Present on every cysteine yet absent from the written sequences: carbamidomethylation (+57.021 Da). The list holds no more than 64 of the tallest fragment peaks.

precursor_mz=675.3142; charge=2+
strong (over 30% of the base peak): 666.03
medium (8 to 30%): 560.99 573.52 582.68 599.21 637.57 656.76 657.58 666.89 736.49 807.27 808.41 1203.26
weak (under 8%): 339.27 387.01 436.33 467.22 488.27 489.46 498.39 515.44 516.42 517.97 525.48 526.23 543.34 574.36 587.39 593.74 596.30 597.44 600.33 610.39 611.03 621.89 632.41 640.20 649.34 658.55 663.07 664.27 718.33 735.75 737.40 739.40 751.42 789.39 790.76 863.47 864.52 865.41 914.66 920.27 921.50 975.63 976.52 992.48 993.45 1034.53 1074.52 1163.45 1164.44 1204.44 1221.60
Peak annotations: 666.03 precursor-H2O(2+), 807.27 y6, 599.21 y4, 736.49 y5, 582.68 y9(2+), 808.41 y6+i, 1203.26 b10, 1034.53 y8, 543.34 b5, 920.27 y7, 737.40 y5+i, 751.42 b7, 596.30 b6-H2O, 1163.45 y9, 789.39 y6-H2O, 436.33 y3, 1164.44 y9+i, 718.33 y5-H2O, 1074.52 b9, 600.33 y4+i, 1204.44 b10+i
Proposed peptide: SVENIAHYCEK - very strong
Modified residues: only the fixed ones
Molecular formula: C57H88N16O20S
Precursor mass error: +4.2 ppm
Matched intensity: 57%
Backbone bonds with an ion: 9 of 10
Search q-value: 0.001
Residues the ladder does not order: S1-V2

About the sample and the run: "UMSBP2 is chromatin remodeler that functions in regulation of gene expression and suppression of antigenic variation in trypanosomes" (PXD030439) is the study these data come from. The sample originates from Trypanosoma brucei. Digestion protease: trypsin. Note that the data were acquired on LTQ Orbitrap with CID fragmentation. Low-resolution MS/MS; allow 0.5 m/z on fragment masses.